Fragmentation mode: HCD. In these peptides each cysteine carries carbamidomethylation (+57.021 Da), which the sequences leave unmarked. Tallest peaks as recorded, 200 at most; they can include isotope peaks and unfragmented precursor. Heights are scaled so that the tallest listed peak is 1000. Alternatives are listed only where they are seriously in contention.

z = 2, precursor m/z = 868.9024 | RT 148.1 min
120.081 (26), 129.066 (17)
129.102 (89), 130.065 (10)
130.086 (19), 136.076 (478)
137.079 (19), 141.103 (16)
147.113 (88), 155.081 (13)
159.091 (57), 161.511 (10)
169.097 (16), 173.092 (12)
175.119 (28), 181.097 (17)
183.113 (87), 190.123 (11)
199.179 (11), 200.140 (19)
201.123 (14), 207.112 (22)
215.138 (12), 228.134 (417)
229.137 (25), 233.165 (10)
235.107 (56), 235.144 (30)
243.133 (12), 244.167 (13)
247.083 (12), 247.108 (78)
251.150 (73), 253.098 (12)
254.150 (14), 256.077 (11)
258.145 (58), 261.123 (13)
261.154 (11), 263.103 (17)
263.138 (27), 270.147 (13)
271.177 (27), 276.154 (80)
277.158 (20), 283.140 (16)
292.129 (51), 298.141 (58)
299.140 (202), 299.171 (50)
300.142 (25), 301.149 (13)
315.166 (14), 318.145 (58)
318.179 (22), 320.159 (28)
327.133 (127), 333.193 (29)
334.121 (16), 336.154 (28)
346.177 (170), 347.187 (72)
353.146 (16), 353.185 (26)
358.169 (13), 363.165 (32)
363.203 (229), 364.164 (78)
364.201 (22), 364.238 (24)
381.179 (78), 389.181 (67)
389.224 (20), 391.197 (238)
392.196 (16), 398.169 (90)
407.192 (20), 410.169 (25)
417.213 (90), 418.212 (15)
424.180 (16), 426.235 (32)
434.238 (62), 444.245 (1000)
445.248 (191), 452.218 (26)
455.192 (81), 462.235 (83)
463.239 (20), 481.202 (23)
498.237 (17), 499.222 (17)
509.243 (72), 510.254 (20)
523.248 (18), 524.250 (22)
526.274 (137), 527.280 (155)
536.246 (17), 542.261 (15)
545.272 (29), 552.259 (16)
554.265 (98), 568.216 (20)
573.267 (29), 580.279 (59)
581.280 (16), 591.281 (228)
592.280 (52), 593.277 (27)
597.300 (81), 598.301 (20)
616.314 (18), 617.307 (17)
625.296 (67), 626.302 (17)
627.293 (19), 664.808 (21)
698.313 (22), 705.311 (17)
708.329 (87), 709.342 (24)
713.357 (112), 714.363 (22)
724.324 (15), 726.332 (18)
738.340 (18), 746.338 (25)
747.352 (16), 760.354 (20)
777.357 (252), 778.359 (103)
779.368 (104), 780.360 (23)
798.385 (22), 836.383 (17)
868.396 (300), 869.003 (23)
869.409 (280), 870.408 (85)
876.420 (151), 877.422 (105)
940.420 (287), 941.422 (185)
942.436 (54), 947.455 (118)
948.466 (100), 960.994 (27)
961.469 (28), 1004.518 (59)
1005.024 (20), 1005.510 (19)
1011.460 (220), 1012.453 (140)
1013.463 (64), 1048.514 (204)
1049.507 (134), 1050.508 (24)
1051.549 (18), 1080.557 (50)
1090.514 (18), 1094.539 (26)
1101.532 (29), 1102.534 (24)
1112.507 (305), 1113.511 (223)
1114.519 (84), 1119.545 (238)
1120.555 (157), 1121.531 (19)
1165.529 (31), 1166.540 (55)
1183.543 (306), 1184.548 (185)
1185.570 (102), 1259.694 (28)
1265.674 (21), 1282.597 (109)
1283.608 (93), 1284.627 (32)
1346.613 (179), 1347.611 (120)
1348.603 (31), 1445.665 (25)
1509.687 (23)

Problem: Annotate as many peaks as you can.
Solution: y1 +K (147.113), y2 +E (276.154), y3 +A (347.187), y4 +P (444.245), y5 +M[Oxidation] (591.281), y6 +W (777.357), y7 +Y (940.420), y8 +A (1011.460), y9 +T (1112.507), y10 +A (1183.543), y11 +Y (1346.613), b2 +AG (129.066), b3 +V (228.134), b4 +Y (391.197), b5 +Y (554.265), b6 +A (625.296), y1-H2O (129.102), y1-NH3 (130.086), y2-H2O (258.145), y4-H2O (426.235), y5-CH4SO (527.280), y5-H2O (573.267), y6-CH4SO (713.357), y7-CH4SO (876.420), y8-CH4SO (947.455), y9-CH4SO (1048.514), y10-CH4SO (1119.545), y10-H2O (1165.529), y11-H2O^2 (664.808), y12-CH4SO (1445.665), y12-H2O^2 (746.338), b5-H2O (536.246), b7-H2O (708.329), b8-H2O (779.368), a3 (200.140), a4 (363.203), a6 (597.300), int PA-CO (141.103), int AT-H2O (155.081), int PA (169.097), int AT (173.092), int YA-CO (207.112), int YA (235.107), int VY-CO (235.144), int VY (263.138), int PAE (298.141), int YY-CO (299.140), int YAT-H2O (318.145), int GVY (320.159), int YY (327.133), int WM[Oxidation] (334.121), int YAT (336.154), int YYA (398.169), int YATA (407.192), immonium Y (136.076), immonium W (159.091), immonium Y+i (137.079), b3+i (229.137), y2+i (277.158), int YY-CO+i (300.142), y4+i (445.248), y5+i (592.280), y5+2i (593.277), a6+i (598.301), b6+i (626.302), y6-CH4SO+i (714.363), y6+i (778.359), y7-CH4SO+i (877.422), y7+i (941.422), y8-CH4SO+i (948.466), y9+i (1113.511), y9+2i (1114.519), y10-CH4SO+i (1120.555), y10+i (1184.548), y11+i (1347.611), y11+2i (1348.603)

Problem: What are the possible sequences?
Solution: AGVYYATAYWM[Oxidation]PAEK
Match confidence: 99%
Alternatives: none close

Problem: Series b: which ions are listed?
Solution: b2, b3, b4, b5 and b6.